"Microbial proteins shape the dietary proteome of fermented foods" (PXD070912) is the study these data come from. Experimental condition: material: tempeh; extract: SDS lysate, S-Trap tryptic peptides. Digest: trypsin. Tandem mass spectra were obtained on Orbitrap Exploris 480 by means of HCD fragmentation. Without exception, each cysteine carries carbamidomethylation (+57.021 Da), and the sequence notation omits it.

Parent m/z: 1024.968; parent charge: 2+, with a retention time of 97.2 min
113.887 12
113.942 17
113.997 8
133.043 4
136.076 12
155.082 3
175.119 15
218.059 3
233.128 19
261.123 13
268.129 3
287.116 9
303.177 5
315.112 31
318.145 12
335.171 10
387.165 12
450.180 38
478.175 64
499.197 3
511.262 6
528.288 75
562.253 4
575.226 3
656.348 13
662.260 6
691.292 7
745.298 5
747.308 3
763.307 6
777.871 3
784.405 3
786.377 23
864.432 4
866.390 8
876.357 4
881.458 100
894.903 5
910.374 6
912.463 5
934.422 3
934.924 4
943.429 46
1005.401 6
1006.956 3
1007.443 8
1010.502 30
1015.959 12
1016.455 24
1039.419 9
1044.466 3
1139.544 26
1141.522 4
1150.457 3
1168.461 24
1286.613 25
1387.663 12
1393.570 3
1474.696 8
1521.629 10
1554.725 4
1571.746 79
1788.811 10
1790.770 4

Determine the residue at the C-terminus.
Arginine, symbol R.

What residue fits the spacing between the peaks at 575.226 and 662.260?
The step is 87.034; serine (S) has residue mass 87.032 and matches it.

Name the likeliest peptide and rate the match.
#1 YPGCPSTFEEPQQPQQR: 99%

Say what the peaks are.
133.043 = imm(C(cam)); 136.076 = imm(Y); 155.082 = int PG; 175.119 = y1; 218.059 = int GC; 233.128 = a2; 261.123 = b2; 303.177 = y2; 315.112 = int PGC; 318.145 = b3; 450.180 = a4; 478.175 = b4; 499.197 = int PGCPS; 511.262 = y4-NH3; 528.288 = y4; 562.253 = int PSTFE; 575.226 = b5; 656.348 = y5; 662.260 = b6; 691.292 = int PSTFEE; 745.298 = b7-H2O; 763.307 = b7; 784.405 = y6; 786.377 = y13++; 864.432 = y7-NH3; 866.390 = y14++; 881.458 = y7; 894.903 = y15++; 910.374 = b8; 934.422 = y16-H2O++; 934.924 = y16-NH3++; 943.429 = y16++; 1010.502 = y8; 1015.959 = parent-H2O++; 1016.455 = parent-NH3++; 1039.419 = b9; 1139.544 = y9; 1150.457 = b10-H2O; 1168.461 = b10; 1286.613 = y10; 1387.663 = y11; 1393.570 = b12; 1474.696 = y12; 1521.629 = b13; 1554.725 = y13-NH3; 1571.746 = y13; 1788.811 = y15

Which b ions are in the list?
b2, b3, b4, b5, b6, b7, b8, b9, b10, b12 and b13.

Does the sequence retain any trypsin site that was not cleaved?
Zero.

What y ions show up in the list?
y1, y2, y4, y5, y6, y7, y8, y9, y10, y11, y12, y13, y14, y15 and y16.